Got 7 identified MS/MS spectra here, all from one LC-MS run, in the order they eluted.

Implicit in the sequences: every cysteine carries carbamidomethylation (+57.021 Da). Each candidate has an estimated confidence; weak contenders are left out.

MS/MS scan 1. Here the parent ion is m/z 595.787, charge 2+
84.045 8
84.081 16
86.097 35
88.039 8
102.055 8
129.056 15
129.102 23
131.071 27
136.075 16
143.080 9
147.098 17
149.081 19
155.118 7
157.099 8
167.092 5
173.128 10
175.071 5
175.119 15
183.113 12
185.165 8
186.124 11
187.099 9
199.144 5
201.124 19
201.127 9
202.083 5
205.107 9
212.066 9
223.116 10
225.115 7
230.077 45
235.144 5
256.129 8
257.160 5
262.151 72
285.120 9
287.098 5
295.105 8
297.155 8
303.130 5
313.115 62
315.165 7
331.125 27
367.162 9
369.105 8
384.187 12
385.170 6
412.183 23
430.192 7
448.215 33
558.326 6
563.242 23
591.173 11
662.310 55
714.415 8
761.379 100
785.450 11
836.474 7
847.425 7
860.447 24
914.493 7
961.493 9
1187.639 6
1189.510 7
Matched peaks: y1 +R (175.119), y2 +S (262.151), y4 +AD (448.215), y5 +D (563.242), y6 +V (662.310), y7 +V (761.379), y8 +V (860.447), y9 +T (961.493), b2 +DN (230.077), b3 +T (331.125), b4 +V (430.192), b2-18 (212.066), b3-18 (313.115), b4-18 (412.183), a1 (88.039), a2 (202.083), a3 (303.130), TV-28 internal (173.128), TV-18 internal (183.113), VV internal (199.144), TV internal (201.124), NTV-18 internal (297.155), NTV internal (315.165)
Peptide call: DNTVVVDADSR
Est. probability: 0.99
Also possible: none found
PTMs: none | Bonds covered: 8 of 10 | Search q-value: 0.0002 | From protein: Pectate lyase superfamily protein domain-containing protein (LOC112286379, A0A2K1K3Y9) | Protein positions: 496-506 | Observed mass: 1189.559 Da

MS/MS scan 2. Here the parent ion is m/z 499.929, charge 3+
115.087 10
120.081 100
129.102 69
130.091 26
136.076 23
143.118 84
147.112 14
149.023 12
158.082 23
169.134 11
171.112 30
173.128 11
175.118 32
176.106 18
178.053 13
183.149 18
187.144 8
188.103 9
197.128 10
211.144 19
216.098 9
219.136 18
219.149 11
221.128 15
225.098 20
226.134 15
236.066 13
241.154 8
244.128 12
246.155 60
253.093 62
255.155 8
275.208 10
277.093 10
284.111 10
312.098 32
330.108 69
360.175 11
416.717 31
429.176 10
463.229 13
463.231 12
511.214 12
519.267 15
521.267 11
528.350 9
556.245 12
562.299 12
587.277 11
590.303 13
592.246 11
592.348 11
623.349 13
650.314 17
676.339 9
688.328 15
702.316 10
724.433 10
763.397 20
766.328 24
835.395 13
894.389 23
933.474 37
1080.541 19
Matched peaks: y1 +K (147.112), y2 +K (275.208), y5 +M[Oxidation]GI (592.348), y11(2+) (623.349), b2 +DH (253.093), b4 +PL (463.231), b5 +V (562.299), b6 +N (676.339), y1-18 (129.102), y5-64 (528.350), a2 (225.098)
Peptide call: DHPLVNTEM[Oxidation]GIKK
Est. probability: 0.90
Also possible: none found
PTMs: oxidation on M9 | Bonds covered: 7 of 12 | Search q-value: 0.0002 | Observed mass: 1496.765 Da

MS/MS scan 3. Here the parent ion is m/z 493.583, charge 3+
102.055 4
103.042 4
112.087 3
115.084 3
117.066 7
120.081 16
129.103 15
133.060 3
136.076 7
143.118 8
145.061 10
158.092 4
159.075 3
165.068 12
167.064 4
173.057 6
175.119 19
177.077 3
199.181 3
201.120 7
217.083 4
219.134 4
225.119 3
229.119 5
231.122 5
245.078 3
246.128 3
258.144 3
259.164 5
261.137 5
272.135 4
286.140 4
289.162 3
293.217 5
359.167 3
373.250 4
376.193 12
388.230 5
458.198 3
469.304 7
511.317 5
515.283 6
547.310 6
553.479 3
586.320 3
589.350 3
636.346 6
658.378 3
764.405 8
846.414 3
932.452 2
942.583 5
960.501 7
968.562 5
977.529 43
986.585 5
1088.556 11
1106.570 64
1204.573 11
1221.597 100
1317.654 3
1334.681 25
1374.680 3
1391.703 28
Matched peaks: y1 +R (175.119), y2 +N (289.162), y3 +S (376.193), y5 +FL (636.346), y6 +Q (764.405), y8 +GR (977.529), y9 +E (1106.570), y10 +D (1221.597), y11 +L (1334.681), y12 +G (1391.703), b2 +SG (145.061), b3 +L (258.144), y1-17 (158.092), y2-17 (272.135), y3-17 (359.167), y8-17 (960.501), y9-18 (1088.556), y10-17 (1204.573), y11-17 (1317.654), y12-17 (1374.680), a2 (117.066), DE-28 internal (217.083), LD internal (229.119), DE internal (245.078), GLD internal (286.140), DEGR internal (458.198), immonium E (102.055), immonium R-17 (112.087), immonium F (120.081)
Peptide call: SGLDEGRQFLSNR
Est. probability: 0.99
Also possible: none found
PTMs: none | Bonds covered: 10 of 12 | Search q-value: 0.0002 | From protein: mRNA decay factor PAT1 domain-containing protein (LOC112276682, A0A2K1IGL5) | Protein positions: 115-127 | Observed mass: 1477.727 Da

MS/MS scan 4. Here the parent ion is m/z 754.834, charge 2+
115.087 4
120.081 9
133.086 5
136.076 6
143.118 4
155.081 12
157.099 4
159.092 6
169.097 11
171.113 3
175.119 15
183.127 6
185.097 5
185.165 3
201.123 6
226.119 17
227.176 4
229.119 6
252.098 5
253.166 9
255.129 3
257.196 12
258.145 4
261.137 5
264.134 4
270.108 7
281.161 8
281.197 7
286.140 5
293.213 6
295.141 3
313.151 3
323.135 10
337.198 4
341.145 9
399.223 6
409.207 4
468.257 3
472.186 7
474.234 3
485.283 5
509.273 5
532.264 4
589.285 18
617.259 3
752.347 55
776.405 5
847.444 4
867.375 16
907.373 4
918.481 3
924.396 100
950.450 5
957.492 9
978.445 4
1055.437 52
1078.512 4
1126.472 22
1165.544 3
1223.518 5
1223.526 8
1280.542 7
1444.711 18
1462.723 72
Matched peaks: y1 +R (175.119), y4 +GNW (532.264), y5 +G (589.285), y6 +Y (752.347), y7 +D (867.375), y8 +G (924.396), y9 +M (1055.437), y10 +A (1126.472), y11 +P (1223.526), y12 +G (1280.542), b2 +LD (229.119), b3 +G (286.140), y8-17 (907.373), a2 (201.123), a3 (258.145), GP internal (155.081), PA internal (169.097), GPA internal (226.119), DGP internal (270.108), DGPA internal (341.145), PAMGD internal (472.186), immonium Y (136.076), immonium W (159.092)
Peptide call: LDGPAMGDYGGNWR
Est. probability: 0.99
Also possible: none found
PTMs: none | Bonds covered: 10 of 13 | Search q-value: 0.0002 | Observed mass: 1507.653 Da

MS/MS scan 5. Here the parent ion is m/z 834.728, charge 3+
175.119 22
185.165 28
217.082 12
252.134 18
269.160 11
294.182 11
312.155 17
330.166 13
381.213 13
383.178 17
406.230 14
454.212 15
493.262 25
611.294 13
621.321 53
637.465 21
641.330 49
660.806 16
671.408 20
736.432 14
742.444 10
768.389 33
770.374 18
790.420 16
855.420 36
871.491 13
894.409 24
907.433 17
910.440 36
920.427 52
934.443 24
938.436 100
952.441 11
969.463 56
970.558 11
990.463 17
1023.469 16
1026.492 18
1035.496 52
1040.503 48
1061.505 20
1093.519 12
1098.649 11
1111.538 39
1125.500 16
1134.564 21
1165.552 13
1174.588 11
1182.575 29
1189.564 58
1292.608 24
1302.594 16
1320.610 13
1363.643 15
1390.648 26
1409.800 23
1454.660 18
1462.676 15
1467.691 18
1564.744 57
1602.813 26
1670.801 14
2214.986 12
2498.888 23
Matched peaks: y4 (406.230), y5 +S (493.262), y7 +GA (621.321), y8 +F (768.389), y9 +S (855.420), y10 +N (969.463), y11 +A (1040.503), y12 +A (1111.538), y13 +A (1182.575), y16 +PGM (1467.691), y17 +P (1564.744), b5 (611.294), b8 +EPT (938.436), b9 +P (1035.496), b11 +PG (1189.564), b12 +M (1320.610), b12(2+) (660.806), b14 +AA (1462.676), y10-17 (952.441), y11-17 (1023.469), y12-18 (1093.519), y13-17 (1165.552), b8-18 (920.427), b12-18 (1302.594), a8 (910.440), a12 (1292.608), PPG internal (252.134), PPGM internal (383.178), PPGMA internal (454.212)
Peptide call: FGSYREPTPPGMAAANSFGASSTAK
Est. probability: 0.99
Also possible: none found
PTMs: none | Bonds covered: 13 of 24 | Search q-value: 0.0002 | Observed mass: 2501.162 Da

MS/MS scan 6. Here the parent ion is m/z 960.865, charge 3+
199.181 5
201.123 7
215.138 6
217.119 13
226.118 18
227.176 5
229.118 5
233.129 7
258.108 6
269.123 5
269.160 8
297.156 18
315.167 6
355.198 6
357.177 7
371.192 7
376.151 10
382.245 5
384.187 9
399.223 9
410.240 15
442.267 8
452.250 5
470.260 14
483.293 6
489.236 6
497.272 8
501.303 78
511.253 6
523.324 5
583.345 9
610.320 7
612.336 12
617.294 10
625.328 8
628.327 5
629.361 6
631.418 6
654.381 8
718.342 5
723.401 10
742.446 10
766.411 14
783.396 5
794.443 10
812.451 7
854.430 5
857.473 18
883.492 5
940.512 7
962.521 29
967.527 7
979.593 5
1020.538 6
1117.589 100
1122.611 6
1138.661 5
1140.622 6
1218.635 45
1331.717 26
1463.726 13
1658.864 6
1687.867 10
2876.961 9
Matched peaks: y5 (501.303), y6 +Q (629.361), y7 +L (742.446), y8 +D (857.473), y9 +Y (1020.538), y10 +P (1117.589), y11 +T (1218.635), y12 +L (1331.717), b4 (371.192), b5 +V (470.260), b6 +L (583.345), b7 +A (654.381), b9 +SA (812.451), b10 +A (883.492), b11 +G (940.512), b13 +LS (1140.622), y5-18 (483.293), y6-17 (612.336), y19-17(2+) (962.521), b5-18 (452.250), b8-18 (723.401), b9-18 (794.443), b13-18 (1122.611), a5 (442.267), IL-28 internal (199.181), LS internal (201.123), LT internal (215.138), QP internal (226.118), IL internal (227.176), DL internal (229.118), AAD internal (258.108), PGAA internal (297.156), GLSP internal (355.198), DLQ internal (357.177), PYD internal (376.151), QPGT internal (384.187), ADVL internal (399.223), PGAAI internal (410.240), PYDL internal (489.236), PGAAIL internal (523.324), PYDLQ internal (617.294)
Peptide call: LAADVLASAAGLSPGAAILTPYDLQPGTVK
Est. probability: 0.99
Also possible: none found
PTMs: none | Bonds covered: 16 of 29 | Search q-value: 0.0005 | From protein: Uncharacterized protein (LOC112287751, A0A2K1JZT3) | Protein positions: 259-288 | Observed mass: 2879.573 Da

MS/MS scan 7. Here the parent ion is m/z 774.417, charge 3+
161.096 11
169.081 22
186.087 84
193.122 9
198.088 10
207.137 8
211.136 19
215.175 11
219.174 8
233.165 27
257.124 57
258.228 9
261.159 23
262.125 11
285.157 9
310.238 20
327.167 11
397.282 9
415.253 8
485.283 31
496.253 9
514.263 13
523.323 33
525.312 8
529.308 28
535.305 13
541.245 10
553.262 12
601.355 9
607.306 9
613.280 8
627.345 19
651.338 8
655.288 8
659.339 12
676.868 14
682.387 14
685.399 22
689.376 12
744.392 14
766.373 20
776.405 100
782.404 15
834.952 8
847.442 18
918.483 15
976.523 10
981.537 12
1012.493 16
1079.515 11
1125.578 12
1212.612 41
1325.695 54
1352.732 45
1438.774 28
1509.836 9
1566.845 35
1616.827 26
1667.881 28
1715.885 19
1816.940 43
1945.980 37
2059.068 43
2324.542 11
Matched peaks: y7 (782.404), y9 +TE (1012.493), y10 +L (1125.578), y11 +S (1212.612), y12 +L (1325.695), y13 +I (1438.774), y15 +GA (1566.845), y16 +T (1667.881), y20(2+) (976.523), b2 +NA (186.087), b3 +A (257.124), GGAV internal (285.157), LSLT internal (415.253)
Peptide call: NAAIGGAVTGAILSLTESGFTKDK
Est. probability: 0.99
Also possible: none found
PTMs: none | Bonds covered: 11 of 23 | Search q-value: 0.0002 | From protein: Uncharacterized protein (LOC112294774, A9SDP8) | Protein positions: 102-125 | Observed mass: 2320.229 Da

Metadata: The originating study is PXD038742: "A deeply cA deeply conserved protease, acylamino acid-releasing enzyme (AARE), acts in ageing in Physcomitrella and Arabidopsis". Recorded for this sample: organism: Physcomitrella patens. The enzyme used for digestion was trypsin. Which instrument? Q Exactive.